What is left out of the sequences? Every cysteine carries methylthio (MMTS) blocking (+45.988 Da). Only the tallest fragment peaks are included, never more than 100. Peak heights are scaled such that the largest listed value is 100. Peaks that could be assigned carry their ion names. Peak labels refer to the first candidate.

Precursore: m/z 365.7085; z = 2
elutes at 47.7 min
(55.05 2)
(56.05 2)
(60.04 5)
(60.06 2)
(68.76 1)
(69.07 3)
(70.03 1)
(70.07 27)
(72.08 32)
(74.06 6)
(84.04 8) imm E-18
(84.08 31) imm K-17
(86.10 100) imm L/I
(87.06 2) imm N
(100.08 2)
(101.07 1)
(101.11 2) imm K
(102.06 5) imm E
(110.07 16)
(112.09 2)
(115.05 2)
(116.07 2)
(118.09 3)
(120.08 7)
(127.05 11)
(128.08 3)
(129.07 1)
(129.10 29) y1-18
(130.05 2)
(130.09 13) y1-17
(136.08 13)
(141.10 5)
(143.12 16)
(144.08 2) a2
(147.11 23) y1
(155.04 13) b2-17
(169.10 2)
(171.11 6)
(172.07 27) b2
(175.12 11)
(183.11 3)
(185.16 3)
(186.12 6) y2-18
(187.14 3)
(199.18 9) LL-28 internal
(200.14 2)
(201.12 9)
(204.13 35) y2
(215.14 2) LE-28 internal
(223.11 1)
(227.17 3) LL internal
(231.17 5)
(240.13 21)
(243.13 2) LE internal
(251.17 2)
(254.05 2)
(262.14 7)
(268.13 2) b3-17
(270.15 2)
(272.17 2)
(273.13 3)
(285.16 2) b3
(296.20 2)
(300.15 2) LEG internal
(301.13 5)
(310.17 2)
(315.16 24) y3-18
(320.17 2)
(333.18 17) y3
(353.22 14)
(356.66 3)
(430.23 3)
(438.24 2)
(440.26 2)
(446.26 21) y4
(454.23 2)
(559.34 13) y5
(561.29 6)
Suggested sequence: GNLLEGK (0.99)
PTMs: none | Formula: C31H55N9O11 | Monoisotopic mass: 729.4021 Da | Mass error: +0.5 ppm | Intensity explained: 57% | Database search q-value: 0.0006 | Protein: 26S proteasome regulatory subunit RPN2 (RPN2, P32565) | Position in protein: 377-383 | Taxon: Saccharomyces cerevisiae | Order not fixed by the main ion series: G1-N2

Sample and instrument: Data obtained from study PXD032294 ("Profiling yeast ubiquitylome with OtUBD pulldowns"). The sample analysed here came from Saccharomyces cerevisiae. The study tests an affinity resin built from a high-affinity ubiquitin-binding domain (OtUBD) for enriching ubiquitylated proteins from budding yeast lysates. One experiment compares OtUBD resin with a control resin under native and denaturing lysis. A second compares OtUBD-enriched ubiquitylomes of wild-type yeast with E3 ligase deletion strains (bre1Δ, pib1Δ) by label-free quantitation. Conditions of this sample: material: whole cell lysate, affinity pulldown eluate; medium: YPD; time: mid-exponential phase. Peptides were produced with trypsin as the protease. Instrument | Q Exactive.